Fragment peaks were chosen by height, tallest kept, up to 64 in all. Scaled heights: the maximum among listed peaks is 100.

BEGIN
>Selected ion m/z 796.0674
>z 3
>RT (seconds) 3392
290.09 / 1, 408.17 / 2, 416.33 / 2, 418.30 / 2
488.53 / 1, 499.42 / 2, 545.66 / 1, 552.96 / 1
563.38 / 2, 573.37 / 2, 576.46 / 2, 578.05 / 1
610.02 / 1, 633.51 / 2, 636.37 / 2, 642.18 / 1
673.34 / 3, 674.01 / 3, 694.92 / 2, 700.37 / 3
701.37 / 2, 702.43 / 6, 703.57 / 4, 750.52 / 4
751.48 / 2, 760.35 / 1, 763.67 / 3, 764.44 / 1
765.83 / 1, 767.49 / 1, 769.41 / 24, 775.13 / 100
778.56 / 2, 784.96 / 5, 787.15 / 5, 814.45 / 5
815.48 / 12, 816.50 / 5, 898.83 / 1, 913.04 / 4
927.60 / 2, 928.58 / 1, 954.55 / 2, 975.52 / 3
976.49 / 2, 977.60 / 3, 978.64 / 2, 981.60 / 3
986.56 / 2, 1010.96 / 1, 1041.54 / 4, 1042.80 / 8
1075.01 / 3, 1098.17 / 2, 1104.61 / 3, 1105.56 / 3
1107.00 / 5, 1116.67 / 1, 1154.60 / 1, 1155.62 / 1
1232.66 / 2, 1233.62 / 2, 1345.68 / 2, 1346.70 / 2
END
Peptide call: (tmt)-SQQEIC(cam)EQLNINHM(ox)IQR
ID confidence: confident, 99%
Precursor error: +3.0 ppm | Matched intensity: 23% | Cleavages seen: 11 of 16 | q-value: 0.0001
Annotated peaks: 563.38 y4; 700.37 y5; 814.45 y6; 927.60 y7; 1041.54 y8; 1154.60 y9; 702.43 b4; 815.48 b5; 975.52 b6; 1104.61 b7; 1232.66 b8; 1345.68 b9; 673.34 b9 2+; 1042.80 b15 2+; 701.37 y5 M+1; 816.50 b5 M+1; 928.58 y7 M+1; 976.49 b6 M+1

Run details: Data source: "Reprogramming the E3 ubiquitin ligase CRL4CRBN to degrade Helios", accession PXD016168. The sample was sourced from Homo sapiens. Experimental condition: run type: fraction series; strain: Jurkat; material: cells; health: T-cell acute lymphoblastic leukemia cell line; time: 4 hours; tmt channels: vehicle (DMSO) x3, ALV1 1 µM, ALV2 1 µM; fraction: 8. Proteins were subjected to digestion with trypsin. Recorded with CID fragmentation (instrument: Orbitrap Fusion Lumos). Expect fragment mass errors of up to 0.5 m/z.